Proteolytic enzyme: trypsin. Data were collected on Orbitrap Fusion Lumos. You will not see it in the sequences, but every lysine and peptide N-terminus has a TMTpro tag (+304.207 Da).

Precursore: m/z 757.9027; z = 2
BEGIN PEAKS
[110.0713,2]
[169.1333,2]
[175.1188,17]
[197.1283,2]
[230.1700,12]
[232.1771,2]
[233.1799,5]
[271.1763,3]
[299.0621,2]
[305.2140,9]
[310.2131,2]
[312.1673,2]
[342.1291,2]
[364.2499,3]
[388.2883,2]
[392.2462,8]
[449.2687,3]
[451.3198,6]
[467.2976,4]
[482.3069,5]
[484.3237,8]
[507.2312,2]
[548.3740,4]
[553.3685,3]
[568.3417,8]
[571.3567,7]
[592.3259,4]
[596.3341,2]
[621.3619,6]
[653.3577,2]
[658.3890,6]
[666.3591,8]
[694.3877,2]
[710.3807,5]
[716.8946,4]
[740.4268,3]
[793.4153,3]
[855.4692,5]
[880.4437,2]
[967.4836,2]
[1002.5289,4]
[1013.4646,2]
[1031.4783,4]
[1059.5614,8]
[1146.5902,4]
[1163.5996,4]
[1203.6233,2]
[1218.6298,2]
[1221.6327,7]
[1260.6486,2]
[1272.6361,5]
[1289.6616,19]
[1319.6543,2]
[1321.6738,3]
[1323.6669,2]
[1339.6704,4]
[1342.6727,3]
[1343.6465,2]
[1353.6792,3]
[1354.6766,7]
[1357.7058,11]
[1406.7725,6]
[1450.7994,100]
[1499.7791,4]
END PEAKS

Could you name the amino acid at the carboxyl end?
Arginine, R.

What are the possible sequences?
SGFGGM[Oxidation]SSPVIR, 0.99

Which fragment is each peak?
[(175.12, "y1+"), (484.32, "y4+"), (571.36, "y5+"), (658.39, "y6+"), (392.25, "b1+"), (449.27, "b2+"), (596.33, "b3+"), (653.36, "b4+"), (710.38, "b5+"), (1031.48, "b8+"), (271.18, "y2-NH3+"), (467.30, "y4-NH3+"), (855.47, "y9-CH4SO+"), (1059.56, "y11-CH4SO+"), (793.42, "b6-CH4SO+"), (880.44, "b7-CH4SO+"), (967.48, "b8-CH4SO+"), (1013.46, "b8-H2O+"), (1163.60, "b10-CH4SO+"), (364.25, "a1+"), (568.34, "a3+"), (310.21, "int PVI"), (305.21, "cleaved tag")]

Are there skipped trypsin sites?
None.